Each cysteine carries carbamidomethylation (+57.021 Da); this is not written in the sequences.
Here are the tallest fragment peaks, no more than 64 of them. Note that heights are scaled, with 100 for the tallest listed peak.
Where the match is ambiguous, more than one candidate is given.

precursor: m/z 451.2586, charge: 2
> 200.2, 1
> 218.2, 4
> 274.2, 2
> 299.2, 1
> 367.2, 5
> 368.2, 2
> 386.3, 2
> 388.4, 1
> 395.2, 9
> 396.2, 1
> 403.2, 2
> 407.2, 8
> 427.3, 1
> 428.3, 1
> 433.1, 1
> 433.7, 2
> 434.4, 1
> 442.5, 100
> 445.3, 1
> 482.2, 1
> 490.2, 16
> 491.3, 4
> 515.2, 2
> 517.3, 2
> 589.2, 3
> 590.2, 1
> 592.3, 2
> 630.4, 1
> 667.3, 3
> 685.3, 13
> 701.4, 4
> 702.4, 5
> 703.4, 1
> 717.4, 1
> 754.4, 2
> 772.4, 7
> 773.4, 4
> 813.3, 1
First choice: QALVSEVR
Confidence: very high
Competing matches: nothing close
Modified residues: none | Precursor error: -0.3 ppm | Precursor neutral mass: 900.503 Da | Residues the ladder does not order: Q1-A2, E6-R8
Interpreted peaks: 442.5 -> prec-H2O++; 490.2 -> y4; 685.3 -> y6-NH3; 395.2 -> b4-NH3; 702.4 -> y6; 491.3 -> y4 13C; 589.2 -> y5; 403.2 -> y3; 396.2 -> b4-NH3 13C; 703.4 -> y6 13C; 590.2 -> y5 13C

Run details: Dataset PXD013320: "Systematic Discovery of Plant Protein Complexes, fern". This sample is of Ceratopteris richardii origin. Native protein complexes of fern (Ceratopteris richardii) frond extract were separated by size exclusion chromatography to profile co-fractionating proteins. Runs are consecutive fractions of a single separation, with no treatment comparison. Sample details: run type: fraction series; material: frond extract; extract: native extract, size exclusion chromatography. The protease here was trypsin. Source instrument: Orbitrap Fusion. Fragments were measured at unit resolution, so match them within 0.5 m/z.